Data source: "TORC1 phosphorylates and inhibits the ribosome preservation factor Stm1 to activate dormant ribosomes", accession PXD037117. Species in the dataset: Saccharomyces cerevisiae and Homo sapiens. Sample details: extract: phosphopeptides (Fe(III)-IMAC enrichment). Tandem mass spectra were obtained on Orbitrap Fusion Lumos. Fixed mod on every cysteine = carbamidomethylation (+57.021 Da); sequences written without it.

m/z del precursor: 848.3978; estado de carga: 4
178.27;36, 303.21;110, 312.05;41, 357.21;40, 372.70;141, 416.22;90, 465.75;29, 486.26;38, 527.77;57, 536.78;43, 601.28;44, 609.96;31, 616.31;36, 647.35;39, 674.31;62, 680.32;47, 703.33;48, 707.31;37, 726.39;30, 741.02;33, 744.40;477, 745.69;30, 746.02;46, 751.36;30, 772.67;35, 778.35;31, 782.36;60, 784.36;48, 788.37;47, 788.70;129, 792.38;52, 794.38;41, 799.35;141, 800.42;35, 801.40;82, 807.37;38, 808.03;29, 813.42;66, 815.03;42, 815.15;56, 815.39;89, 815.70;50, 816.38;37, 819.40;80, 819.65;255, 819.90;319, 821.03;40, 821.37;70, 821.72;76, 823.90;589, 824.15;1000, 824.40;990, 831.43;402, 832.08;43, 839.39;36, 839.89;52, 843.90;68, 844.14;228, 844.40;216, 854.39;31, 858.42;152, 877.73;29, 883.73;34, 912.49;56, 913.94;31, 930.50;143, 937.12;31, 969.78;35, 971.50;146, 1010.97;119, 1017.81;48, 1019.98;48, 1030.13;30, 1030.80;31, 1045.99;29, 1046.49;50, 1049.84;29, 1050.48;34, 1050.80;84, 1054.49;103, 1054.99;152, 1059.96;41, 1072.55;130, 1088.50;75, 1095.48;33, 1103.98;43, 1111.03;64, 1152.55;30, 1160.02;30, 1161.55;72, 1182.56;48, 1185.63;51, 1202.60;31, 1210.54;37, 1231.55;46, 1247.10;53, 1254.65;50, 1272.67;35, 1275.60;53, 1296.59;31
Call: KLDEDSIGLTLS(ph)PDKDHEDGSQVSPTQDRK
Conf.: 95%
Molecular formula: C137H225N40O58P
Backbone bonds with an ion: 20 of 29
Measured neutral mass: 3389.562 Da
Annotation: {"303.21": "y2", "357.21": "b3", "372.70": "y6++", "416.22": "y7++", "465.75": "y8++", "486.26": "b4", "527.77": "b10-H2O++", "536.78": "b10++", "601.28": "b5", "647.35": "y5", "680.32": "y18+++", "726.39": "y6-H2O", "744.40": "y6", "778.35": "b21+++", "792.38": "y14++", "801.40": "b7", "813.42": "y7-H2O", "816.38": "y29++++", "821.03": "b22+++", "821.37": "b22+++ iso1", "821.72": "b22+++ iso2", "823.90": "prec-H3PO4++++", "824.15": "prec-H3PO4++++ iso1", "824.40": "prec-H3PO4++++ iso2", "831.43": "y7", "843.90": "prec-H2O++++", "844.14": "prec-NH3++++", "844.40": "prec-NH3++++ iso1", "858.42": "b8", "912.49": "y8-H2O", "913.94": "y16++", "930.50": "y8", "971.50": "b9", "1010.97": "y18-H2O++", "1019.98": "y18++", "1030.13": "b28+++", "1045.99": "b19-H3PO4++", "1046.49": "b19-H3PO4++ iso1", "1050.48": "y28+++", "1050.80": "y28+++ iso1", "1054.49": "y19-H3PO4++", "1054.99": "y19-H3PO4++ iso1", "1072.55": "b10", "1111.03": "y20-H3PO4++", "1160.02": "y20++", "1161.55": "y21-H3PO4++", "1185.63": "b11", "1202.60": "y11", "1210.54": "y21++", "1254.65": "b12-H3PO4"}